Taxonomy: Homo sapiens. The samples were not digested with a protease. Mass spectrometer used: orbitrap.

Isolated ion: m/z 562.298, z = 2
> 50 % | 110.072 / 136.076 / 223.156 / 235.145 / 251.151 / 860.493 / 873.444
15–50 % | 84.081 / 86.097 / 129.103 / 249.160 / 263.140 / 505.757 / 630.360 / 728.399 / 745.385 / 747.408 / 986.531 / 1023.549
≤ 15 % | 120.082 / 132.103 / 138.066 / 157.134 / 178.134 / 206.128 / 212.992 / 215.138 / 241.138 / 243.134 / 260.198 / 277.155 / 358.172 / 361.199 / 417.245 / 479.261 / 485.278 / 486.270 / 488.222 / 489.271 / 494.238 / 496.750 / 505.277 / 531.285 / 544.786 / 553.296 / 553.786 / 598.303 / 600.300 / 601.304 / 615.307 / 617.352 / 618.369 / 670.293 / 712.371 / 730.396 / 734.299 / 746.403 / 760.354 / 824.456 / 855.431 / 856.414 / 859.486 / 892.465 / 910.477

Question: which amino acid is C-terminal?
L/I, leucine or isoleucine.

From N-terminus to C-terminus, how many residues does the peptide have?
Number of residues: 9.

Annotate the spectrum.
[(132.10, "y1+"), (417.25, "y3+"), (531.29, "y4+"), (630.36, "y5+"), (745.39, "y6+"), (873.44, "y7+"), (986.53, "y8+"), (251.15, "b2+"), (494.24, "b4+"), (496.75, "b8++"), (243.13, "y2-H2O+"), (855.43, "y7-H2O+"), (856.41, "y7-NH3+"), (361.20, "b3-H2O+"), (223.16, "a2+"), (553.30, "prec-H2O++"), (553.79, "prec-NH3++"), (86.10, "imm L/I"), (110.07, "imm H")]

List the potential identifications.
HLQDVNREL
Chance of being right: 99%

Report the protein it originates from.
Dynactin subunit 1 (DCTN1, Q14203), residues 526 to 534.

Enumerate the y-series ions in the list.
y1, y3, y4, y5, y6, y7 and y8.

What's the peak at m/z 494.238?
Peak at m/z 494.238, assigned b4+: the first 4 residues (HLQD), charge 1+.

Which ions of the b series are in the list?
b2, b4 and b8.